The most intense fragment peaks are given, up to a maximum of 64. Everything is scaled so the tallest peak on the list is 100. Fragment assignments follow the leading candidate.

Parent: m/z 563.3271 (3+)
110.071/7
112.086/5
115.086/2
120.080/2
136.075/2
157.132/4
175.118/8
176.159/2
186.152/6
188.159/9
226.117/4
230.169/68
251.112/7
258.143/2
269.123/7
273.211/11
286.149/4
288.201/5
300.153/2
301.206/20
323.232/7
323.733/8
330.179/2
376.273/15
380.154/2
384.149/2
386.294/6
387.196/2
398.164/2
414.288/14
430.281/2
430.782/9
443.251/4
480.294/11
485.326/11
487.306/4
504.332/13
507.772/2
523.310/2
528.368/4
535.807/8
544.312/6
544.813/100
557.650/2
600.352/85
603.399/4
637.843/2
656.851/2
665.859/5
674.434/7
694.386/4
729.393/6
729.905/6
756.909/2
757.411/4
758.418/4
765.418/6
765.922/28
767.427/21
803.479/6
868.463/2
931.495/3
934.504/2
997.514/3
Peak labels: 376.273 y1 +K(+229.16) | 504.332 y2 +Q | 603.399 y3 +V | 674.434 y4 +A | 803.479 y5 +E | 480.294 y6^2 +R | 544.813 y7^2 +E | 637.843 y9^2 +AD | 694.386 y10^2 +L | 301.206 b1 +(+229.16)-A | 414.288 b2 +L | 485.326 b3 +A | 600.352 b4 +D | 729.393 b5 +E | 443.251 b6^2 +R | 507.772 b7^2 +E | 656.851 b10^2 +AVQ | 487.306 y2-NH3 | 535.807 y7-H2O^2 | 868.463 b6-NH3 | 997.514 b7-NH3 | 273.211 a1 | 386.294 a2 | 557.650 parent-NH3^3 | 286.149 internal ER | 300.153 internal LAD | 112.086 imm. R-NH3 | 230.169 whole tag
Suggested sequence: (+229.16)-ALADEREAVQK(+229.16) [0.99]
Modifications: a TMT 6/10/11-plex tag on the N-terminus and a TMT 6/10/11-plex tag on K11 | Explained intensity: 68% | Bonds covered: 10 of 10 | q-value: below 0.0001 | Residues whose order the peaks leave open: none

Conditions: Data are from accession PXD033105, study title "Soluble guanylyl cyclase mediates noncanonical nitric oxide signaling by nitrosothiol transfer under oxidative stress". Species in the dataset: Mus musculus and Rattus norvegicus. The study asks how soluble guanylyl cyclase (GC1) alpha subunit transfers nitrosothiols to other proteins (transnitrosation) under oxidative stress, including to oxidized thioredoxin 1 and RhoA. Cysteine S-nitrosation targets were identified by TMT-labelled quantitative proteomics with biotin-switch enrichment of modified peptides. Proteolytic enzyme: trypsin. Tandem mass spectra were obtained on Q Exactive HF.